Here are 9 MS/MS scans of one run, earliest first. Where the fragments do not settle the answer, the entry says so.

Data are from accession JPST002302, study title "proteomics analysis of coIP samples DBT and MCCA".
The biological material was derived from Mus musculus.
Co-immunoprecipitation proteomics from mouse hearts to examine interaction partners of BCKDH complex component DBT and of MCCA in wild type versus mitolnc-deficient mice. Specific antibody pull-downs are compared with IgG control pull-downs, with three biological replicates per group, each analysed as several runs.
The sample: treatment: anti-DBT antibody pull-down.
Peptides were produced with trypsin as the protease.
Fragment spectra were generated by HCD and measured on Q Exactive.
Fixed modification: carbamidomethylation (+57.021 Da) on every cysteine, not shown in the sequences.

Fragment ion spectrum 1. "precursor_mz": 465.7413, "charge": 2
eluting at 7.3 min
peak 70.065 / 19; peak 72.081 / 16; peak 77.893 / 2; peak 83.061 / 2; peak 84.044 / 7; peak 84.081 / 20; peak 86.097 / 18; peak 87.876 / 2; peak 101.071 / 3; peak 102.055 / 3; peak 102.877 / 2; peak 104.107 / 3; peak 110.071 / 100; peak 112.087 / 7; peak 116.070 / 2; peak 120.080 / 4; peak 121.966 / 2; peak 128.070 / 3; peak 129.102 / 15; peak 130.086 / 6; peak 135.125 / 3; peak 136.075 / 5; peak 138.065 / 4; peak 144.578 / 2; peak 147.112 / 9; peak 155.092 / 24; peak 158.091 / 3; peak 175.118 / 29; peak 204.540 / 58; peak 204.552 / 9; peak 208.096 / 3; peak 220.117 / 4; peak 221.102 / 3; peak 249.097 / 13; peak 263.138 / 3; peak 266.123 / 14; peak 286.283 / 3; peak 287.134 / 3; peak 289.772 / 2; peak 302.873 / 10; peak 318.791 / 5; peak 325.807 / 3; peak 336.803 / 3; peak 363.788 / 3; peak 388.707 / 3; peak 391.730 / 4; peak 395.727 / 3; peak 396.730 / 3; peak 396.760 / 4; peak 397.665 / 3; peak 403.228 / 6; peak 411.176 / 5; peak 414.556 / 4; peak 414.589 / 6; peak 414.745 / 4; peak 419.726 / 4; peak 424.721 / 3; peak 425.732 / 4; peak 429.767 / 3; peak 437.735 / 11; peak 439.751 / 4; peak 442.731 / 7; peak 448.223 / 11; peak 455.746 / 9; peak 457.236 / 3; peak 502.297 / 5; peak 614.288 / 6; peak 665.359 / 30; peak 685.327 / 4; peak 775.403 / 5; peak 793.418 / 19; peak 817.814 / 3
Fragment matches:
y(1) +R	175.12
y(3) +VE	403.23
y(4) +V	502.30
y(5) +Y	665.36
y(6) +Q	793.42
b(2) +HQ	266.12
y(1)-NH3	158.09
y(2)-NH3	287.13
y(6)-H2O	775.40
b(2)-NH3	249.10
b(3)-H2O	411.18
internal YV	263.14
immonium V	72.08
immonium E-H2O	84.04
immonium Q	101.07
immonium E	102.06
immonium H	110.07
immonium R-NH3	112.09
immonium Y	136.08
Candidate peptides:
- HQYVVER [confident]
Calculated mass: 929.4719 Da
Precursor mass error: -4.2 ppm

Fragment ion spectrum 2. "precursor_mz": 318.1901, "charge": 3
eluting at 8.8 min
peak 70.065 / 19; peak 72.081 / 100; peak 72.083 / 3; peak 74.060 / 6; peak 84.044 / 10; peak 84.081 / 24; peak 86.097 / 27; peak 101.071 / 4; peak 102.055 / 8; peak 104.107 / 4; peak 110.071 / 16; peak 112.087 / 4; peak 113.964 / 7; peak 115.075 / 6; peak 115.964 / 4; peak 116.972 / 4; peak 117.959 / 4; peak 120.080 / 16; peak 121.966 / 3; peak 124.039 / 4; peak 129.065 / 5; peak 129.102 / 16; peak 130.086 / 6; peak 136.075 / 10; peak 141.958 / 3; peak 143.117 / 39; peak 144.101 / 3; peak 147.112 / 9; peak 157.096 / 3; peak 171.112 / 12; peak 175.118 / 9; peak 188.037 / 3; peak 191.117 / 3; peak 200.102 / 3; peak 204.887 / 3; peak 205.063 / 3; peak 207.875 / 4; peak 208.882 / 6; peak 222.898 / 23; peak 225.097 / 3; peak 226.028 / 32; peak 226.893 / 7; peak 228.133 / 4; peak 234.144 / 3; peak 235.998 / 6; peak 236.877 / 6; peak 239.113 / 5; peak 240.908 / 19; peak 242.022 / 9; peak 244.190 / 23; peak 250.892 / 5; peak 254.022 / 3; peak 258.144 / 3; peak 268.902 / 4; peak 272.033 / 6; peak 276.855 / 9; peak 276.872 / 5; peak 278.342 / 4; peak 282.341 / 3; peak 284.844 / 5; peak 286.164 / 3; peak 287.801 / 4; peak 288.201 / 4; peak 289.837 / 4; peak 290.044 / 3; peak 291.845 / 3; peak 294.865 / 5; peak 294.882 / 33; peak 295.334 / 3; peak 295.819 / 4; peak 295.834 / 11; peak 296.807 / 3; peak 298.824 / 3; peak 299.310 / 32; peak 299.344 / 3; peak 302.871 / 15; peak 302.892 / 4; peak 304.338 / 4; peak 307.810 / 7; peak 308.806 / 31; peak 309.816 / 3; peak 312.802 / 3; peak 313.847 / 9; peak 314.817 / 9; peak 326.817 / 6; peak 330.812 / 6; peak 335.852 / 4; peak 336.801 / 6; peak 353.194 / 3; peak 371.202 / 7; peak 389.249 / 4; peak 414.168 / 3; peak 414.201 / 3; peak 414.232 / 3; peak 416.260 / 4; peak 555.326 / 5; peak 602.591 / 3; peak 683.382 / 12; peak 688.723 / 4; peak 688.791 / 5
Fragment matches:
y(1) +K	147.11
y(1)^2	74.06
y(2) +S	234.14
y(3) +H	371.20
y(5) +AL	555.33
y(7) +GA	683.38
b(2) +VA	171.11
y(1)-H2O	129.10
y(1)-NH3	130.09
y(3)-H2O	353.19
a(2)	143.12
internal GAA	200.10
internal AVG	228.13
immonium V	72.08
immonium K-NH3	84.08
immonium L/I	86.10
immonium H	110.07
Candidate peptides:
- VAVGAALHSK [probable]
Calculated mass: 951.5502 Da
Precursor mass error: -1.8 ppm

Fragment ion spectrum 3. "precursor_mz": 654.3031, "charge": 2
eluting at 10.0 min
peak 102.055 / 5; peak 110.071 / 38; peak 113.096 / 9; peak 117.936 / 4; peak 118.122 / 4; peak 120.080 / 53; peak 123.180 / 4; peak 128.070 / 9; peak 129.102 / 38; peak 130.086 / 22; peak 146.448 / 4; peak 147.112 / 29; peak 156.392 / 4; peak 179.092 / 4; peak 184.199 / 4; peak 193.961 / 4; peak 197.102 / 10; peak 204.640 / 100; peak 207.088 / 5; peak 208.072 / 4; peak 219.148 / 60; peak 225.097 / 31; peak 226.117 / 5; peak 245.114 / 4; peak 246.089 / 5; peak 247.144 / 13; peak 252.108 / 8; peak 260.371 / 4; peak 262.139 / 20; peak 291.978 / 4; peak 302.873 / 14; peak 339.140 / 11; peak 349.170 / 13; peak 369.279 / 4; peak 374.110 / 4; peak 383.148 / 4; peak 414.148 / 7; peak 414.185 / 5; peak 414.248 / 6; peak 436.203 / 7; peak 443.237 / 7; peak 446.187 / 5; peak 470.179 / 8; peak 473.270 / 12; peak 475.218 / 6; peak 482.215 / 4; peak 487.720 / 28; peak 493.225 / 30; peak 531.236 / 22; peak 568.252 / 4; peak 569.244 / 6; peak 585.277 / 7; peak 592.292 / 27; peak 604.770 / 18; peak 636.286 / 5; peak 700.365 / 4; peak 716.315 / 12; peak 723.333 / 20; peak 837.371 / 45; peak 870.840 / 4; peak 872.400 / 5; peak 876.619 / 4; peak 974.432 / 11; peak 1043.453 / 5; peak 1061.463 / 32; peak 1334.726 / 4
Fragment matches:
y(1) +K	147.11
y(2) +D	262.14
y(3) +S	349.17
y(4) +S	436.20
y(5) +G	493.23
y(6) +V	592.29
y(7) +M	723.33
y(8) +N	837.37
y(9) +H	974.43
y(9)^2	487.72
y(10) +S	1061.46
y(10)^2	531.24
y(11)^2 +F	604.77
b(2) +VF	247.14
b(5) +SHN	585.28
b(6) +M	716.32
b(8) +VG	872.40
y(1)-H2O	129.10
y(1)-NH3	130.09
y(2)-NH3	245.11
y(5)-H2O	475.22
y(10)-H2O	1043.45
b(5)-NH3	568.25
a(2)	219.15
internal SH-CO	197.10
internal SH-H2O	207.09
internal SH	225.10
internal NM	246.09
internal HN	252.11
internal SHN	339.14
internal HNM	383.15
internal SHNM	470.18
internal HNMV	482.22
immonium H	110.07
immonium F	120.08
Candidate peptides:
- VFSHNMVGSSDK [confident]
Calculated mass: 1306.5976 Da
Precursor mass error: -4.5 ppm

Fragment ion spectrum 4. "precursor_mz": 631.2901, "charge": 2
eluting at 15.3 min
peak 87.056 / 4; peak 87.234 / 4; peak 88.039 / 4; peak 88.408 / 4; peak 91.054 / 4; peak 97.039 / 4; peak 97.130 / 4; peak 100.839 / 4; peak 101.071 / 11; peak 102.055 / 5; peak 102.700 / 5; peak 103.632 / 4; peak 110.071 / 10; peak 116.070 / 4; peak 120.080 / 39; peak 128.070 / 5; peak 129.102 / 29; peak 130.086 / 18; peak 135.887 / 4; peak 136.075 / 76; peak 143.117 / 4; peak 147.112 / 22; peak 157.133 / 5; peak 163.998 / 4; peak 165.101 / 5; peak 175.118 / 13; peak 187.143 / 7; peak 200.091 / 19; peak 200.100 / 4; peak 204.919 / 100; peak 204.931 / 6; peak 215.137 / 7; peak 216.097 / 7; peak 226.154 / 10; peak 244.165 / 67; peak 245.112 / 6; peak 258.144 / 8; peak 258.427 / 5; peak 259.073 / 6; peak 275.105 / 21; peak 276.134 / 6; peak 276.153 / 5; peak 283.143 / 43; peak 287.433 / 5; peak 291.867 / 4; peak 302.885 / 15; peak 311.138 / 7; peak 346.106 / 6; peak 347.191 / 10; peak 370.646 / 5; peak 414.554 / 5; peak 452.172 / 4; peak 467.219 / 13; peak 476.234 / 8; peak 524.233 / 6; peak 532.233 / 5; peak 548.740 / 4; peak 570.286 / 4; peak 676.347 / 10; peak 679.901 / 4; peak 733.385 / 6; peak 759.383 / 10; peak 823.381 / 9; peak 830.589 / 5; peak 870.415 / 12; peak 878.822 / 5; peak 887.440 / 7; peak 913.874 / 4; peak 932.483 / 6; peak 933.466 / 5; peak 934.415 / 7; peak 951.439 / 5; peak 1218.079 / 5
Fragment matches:
y(1) +K	147.11
y(2) +E	276.15
y(3) +A	347.19
y(4) +E	476.23
y(6) +SL	676.35
y(7) +M[+15.9949]	823.38
y(8) +Q	951.44
b(2) +YF	311.14
y(1)-H2O	129.10
y(1)-NH3	130.09
y(2)-H2O	258.14
y(7)-CH4SO	759.38
y(8)-CH4SO	887.44
y(8)-NH3	934.42
y(8)-H2O^2	467.22
a(2)	283.14
immonium Q	101.07
immonium E	102.06
immonium F	120.08
immonium Y	136.08
Candidate peptides:
- YFQM[+15.9949]SLEAEK [confident]
Calculated mass: 1260.5696 Da
Precursor mass error: -3.2 ppm

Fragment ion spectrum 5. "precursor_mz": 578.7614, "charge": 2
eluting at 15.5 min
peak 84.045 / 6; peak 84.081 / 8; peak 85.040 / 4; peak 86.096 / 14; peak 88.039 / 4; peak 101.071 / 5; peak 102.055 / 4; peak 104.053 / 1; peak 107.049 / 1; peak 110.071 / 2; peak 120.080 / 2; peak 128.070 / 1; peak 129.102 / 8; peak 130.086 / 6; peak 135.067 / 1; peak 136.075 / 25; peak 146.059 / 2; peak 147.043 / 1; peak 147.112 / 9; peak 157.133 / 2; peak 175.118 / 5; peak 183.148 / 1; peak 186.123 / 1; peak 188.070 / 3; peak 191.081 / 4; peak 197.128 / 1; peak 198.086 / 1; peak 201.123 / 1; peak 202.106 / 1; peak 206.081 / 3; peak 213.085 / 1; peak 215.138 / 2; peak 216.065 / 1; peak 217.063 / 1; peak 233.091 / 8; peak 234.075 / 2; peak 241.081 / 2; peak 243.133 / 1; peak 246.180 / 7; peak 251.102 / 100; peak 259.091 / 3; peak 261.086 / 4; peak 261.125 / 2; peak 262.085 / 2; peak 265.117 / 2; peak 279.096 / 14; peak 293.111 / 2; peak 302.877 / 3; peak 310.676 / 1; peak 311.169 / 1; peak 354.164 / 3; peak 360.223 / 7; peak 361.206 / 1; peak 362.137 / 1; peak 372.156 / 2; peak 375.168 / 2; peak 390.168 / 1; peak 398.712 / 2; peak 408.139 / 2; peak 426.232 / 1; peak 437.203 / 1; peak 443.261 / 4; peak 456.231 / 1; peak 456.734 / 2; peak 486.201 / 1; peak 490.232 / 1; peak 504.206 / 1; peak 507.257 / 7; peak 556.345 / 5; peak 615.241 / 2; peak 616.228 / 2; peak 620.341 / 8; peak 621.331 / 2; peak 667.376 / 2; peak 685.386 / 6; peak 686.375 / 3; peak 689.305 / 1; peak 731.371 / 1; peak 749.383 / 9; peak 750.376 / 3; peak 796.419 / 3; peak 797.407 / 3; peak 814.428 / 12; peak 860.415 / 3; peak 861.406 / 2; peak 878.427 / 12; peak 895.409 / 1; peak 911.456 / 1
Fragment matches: none made
Candidate peptides: not identified

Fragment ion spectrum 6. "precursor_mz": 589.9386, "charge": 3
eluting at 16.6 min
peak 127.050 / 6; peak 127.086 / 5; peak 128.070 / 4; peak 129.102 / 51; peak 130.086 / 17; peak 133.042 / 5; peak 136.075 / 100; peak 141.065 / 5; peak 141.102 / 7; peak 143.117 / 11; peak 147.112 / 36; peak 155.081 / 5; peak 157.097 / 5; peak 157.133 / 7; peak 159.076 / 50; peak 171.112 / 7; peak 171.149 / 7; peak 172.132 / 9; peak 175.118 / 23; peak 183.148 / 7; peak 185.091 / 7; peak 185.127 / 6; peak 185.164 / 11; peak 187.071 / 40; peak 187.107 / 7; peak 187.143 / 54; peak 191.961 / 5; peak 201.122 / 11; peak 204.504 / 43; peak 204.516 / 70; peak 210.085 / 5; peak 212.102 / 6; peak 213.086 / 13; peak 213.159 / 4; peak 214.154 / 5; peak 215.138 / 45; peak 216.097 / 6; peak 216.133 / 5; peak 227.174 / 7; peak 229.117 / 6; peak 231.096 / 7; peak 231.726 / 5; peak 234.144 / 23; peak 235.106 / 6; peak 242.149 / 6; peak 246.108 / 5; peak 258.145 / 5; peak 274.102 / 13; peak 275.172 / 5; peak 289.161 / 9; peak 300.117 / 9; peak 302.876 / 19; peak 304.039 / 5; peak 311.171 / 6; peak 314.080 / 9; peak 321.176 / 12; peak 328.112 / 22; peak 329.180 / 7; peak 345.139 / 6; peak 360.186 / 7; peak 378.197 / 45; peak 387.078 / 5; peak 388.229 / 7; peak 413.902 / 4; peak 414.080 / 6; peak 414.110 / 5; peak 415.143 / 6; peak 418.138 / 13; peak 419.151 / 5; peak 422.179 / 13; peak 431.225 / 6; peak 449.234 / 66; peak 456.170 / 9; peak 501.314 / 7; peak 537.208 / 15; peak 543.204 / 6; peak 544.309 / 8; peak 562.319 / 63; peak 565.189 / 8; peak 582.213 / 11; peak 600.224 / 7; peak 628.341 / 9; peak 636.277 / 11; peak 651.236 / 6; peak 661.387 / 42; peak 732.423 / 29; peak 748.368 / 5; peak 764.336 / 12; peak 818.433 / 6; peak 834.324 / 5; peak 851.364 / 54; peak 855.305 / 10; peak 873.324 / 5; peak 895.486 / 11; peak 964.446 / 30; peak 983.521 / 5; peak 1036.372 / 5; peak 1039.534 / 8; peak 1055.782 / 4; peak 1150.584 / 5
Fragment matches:
y(1) +K	147.11
y(2) +S	234.14
y(3) +S	321.18
y(4) +G	378.20
y(5) +A	449.23
y(6) +I	562.32
y(7) +V	661.39
y(8) +A	732.42
y(9) +Y	895.49
y(11) +GS	1039.53
b(2) +DA	187.07
b(3) +S	274.10
b(9)	873.32
y(1)-H2O	129.10
y(1)-NH3	130.09
y(2)-H2O	216.13
y(4)-H2O	360.19
y(5)-H2O	431.23
y(6)-H2O	544.31
b(9)-H2O	855.31
a(2)	159.08
a(3)	246.11
internal AV-CO	143.12
internal SP-CO	157.10
internal IA-CO	157.13
internal AV	171.11
internal SP	185.09
internal IA	185.13
internal VI-CO	185.16
internal PD	213.09
internal VI	213.16
internal AGS	216.10
internal YA	235.11
internal IAG	242.15
internal SPD	300.12
internal PDD	328.11
internal IAGS	329.18
internal SPDD	415.14
internal PDDQ	456.17
internal PDDQGS	600.22
immonium Y	136.08
Candidate peptides:
- DASPDDQGSYAVIAGSSK [confident]
Calculated mass: 1766.7959 Da
Precursor mass error: -1.1 ppm

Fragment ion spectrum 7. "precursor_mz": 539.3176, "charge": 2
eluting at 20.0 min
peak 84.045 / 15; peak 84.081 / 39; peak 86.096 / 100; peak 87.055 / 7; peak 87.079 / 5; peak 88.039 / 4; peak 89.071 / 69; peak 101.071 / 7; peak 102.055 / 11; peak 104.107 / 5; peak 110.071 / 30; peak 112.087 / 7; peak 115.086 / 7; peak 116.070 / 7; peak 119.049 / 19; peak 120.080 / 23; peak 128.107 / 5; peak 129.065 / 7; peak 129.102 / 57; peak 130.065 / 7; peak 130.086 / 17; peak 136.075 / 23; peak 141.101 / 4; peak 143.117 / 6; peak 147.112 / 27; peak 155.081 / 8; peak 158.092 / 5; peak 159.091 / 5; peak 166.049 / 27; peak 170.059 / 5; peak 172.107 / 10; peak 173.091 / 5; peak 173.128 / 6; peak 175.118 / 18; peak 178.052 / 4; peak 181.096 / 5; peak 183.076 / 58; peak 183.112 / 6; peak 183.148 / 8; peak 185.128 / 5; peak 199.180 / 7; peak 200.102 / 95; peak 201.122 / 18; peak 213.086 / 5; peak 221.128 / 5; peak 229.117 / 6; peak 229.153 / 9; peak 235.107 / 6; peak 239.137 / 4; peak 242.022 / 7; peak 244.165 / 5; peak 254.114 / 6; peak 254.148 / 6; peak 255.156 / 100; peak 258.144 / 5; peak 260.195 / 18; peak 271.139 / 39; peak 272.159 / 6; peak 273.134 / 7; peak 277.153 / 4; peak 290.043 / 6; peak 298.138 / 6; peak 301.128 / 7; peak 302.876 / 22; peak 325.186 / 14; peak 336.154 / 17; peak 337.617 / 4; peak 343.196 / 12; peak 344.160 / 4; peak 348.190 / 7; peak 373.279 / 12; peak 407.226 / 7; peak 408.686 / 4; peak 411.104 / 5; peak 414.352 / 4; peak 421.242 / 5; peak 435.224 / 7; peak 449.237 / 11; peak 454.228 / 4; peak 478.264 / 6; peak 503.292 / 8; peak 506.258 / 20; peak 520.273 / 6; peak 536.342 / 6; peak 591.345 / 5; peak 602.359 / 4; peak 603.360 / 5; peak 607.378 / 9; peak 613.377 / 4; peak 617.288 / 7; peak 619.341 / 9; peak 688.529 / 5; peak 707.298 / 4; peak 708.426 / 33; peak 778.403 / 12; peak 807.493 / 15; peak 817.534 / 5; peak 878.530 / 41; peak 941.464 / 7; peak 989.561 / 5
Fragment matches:
y(1) +K	147.11
y(2) +I	260.20
y(3) +I	373.28
y(4) +Y	536.34
y(5) +A	607.38
y(6) +T	708.43
y(7) +V	807.49
y(8) +A	878.53
b(2) +AQ	200.10
b(3) +A	271.14
y(1)-H2O	129.10
y(1)-NH3	130.09
y(9)-NH3	989.56
b(2)-NH3	183.08
b(3)-NH3	254.11
b(5)-NH3	454.23
a(2)	172.11
internal AVT-H2O	254.15
internal AVT	272.16
internal TAY	336.15
internal AVTA	343.20
internal AYI	348.19
internal VTAY	435.22
internal TAYI	449.24
immonium Q-NH3	84.05
immonium K-NH3	84.08
immonium L/I	86.10
immonium Q	101.07
immonium Y	136.08
Candidate peptides:
- AQAVTAYIIK [confident]
Calculated mass: 1076.6230 Da
Precursor mass error: -2.2 ppm

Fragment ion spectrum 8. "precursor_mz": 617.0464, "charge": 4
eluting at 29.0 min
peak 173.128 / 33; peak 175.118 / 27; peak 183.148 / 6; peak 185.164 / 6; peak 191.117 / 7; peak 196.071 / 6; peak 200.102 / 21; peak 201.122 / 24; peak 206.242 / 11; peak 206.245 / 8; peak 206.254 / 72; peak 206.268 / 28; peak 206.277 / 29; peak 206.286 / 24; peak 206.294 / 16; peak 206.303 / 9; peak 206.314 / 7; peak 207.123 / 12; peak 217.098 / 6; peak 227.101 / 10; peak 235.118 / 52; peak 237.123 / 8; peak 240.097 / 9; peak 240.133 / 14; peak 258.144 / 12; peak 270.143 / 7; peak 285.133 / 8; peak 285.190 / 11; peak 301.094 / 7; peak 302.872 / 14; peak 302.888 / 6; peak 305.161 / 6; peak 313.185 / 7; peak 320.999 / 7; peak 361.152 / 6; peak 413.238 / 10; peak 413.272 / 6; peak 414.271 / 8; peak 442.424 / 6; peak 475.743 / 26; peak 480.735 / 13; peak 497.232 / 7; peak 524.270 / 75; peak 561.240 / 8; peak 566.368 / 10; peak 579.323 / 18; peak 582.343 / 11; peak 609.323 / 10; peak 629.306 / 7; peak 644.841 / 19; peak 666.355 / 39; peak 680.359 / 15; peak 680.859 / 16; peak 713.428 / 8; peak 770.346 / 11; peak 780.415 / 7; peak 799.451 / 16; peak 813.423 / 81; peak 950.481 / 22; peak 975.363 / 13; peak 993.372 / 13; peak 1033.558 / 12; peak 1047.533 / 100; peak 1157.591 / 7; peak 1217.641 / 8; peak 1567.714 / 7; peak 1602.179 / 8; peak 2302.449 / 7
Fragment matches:
y(1) +R	175.12
y(5)	579.32
y(6) +S	666.36
y(7) +F	813.42
y(8) +H	950.48
y(8)^2	475.74
y(9) +P	1047.53
y(9)^2	524.27
y(11) +GL	1217.64
y(11)^2	609.32
y(12)^2 +A	644.84
y(13)^2 +A	680.36
y(15)^2 +SL	780.42
b(2) +EK	258.14
b(8)	993.37
y(2)-NH3	305.16
b(2)-H2O	240.13
b(4)-H2O	497.23
b(8)-H2O	975.36
internal SL-CO	173.13
internal AAG	200.10
internal SL	201.12
internal PH-CO	207.12
internal PH	235.12
internal HF	285.13
internal LAAG	313.19
y(13)^2 iso1	680.86
Candidate peptides:
- EKEQCCASLAAGLPHFSSGLFR [confident]
Calculated mass: 2464.1627 Da
Precursor mass error: -2.5 ppm

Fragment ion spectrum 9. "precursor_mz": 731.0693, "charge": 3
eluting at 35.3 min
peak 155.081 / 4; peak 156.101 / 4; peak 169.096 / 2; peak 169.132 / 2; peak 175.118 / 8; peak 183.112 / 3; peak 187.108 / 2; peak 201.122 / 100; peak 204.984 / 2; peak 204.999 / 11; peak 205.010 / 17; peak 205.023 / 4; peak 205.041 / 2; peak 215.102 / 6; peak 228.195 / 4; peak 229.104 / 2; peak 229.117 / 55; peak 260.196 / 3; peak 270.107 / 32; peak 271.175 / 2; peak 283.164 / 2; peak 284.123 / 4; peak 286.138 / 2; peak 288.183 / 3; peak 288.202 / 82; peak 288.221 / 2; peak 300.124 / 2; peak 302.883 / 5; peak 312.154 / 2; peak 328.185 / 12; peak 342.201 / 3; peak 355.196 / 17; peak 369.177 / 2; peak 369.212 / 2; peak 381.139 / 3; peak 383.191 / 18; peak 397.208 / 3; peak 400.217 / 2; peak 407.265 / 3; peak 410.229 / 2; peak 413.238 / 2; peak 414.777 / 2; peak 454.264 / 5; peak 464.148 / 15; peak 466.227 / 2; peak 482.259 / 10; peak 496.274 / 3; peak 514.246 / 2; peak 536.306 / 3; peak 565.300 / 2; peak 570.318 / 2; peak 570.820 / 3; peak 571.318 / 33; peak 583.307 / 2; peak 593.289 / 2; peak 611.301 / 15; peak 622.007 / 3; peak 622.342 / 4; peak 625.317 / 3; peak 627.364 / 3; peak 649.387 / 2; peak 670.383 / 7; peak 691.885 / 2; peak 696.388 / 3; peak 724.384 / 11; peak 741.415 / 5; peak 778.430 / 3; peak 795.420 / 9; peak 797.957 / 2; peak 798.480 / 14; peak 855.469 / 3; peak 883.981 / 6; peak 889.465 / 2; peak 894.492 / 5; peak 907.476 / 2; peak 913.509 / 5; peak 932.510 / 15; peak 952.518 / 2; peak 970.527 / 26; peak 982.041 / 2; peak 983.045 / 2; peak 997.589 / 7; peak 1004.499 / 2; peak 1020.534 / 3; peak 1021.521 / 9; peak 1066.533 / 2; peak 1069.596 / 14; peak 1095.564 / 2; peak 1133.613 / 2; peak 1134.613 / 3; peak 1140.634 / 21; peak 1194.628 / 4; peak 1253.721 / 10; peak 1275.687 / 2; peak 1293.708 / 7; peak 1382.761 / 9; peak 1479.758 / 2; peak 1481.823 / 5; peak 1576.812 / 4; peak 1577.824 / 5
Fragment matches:
y(1) +R	175.12
y(2) +I	288.20
y(5) +PAD	571.32
y(6) +V	670.38
y(7) +K	798.48
y(8) +D	913.51
y(9) +G	970.53
y(10) +V	1069.60
y(11) +A	1140.63
y(11)^2	570.82
y(12) +I	1253.72
y(12)^2	627.36
y(13) +E	1382.76
y(13)^2	691.89
y(14) +V	1481.82
y(14)^2	741.42
y(15)^2 +I	797.96
y(16)^2 +D	855.47
y(17)^2 +G	883.98
y(18)^2 +P	932.51
y(18)^3	622.01
y(19)^2 +V	982.04
b(2) +DI	229.12
b(3) +V	328.19
b(5) +PG	482.26
y(2)-NH3	271.18
a(2)	201.12
a(5)	454.26
internal PG	155.08
internal PA	169.10
internal PGD	270.11
internal PAD	284.12
internal GDI	286.14
internal IVE	342.20
internal VPGD	369.18
internal PGDI	383.19
internal PADI	397.21
internal VGDK	400.22
internal VEIA	413.24
internal PGDIVE	611.30
y(18)^3 iso1	622.34
Candidate peptides:
- DIVPGDIVEIAVGDKVPADIR [confident]
Calculated mass: 2190.1896 Da
Precursor mass error: -1.6 ppm